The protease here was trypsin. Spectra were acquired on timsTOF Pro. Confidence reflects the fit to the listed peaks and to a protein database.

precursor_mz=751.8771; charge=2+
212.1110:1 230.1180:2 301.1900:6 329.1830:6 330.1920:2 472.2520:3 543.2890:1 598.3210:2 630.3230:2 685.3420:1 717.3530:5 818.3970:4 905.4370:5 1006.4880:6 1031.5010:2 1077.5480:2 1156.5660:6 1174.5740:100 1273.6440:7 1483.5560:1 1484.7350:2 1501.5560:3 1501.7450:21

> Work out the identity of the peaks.
y4: 472.2520
y5: 543.2890
y6: 630.3230
y7: 717.3530
y8: 818.3970
y9: 905.4370
y10: 1006.4880
y12: 1174.5740
y13: 1273.6440
b3: 230.1180
b4: 329.1830
b7: 598.3210
b12: 1031.5010
y12-H2O: 1156.5660
a4: 301.1900

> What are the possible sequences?
ASAVPATSTSSAPAER
Probability correct: 0.99

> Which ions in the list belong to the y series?
y4, y5, y6, y7, y8, y9, y10, y12 and y13.

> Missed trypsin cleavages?
Count: 0.

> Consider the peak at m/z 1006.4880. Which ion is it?
The ion y10 accounts for m/z 1006.4880: the last 10 residues (TSTSSAPAER), charge 1+.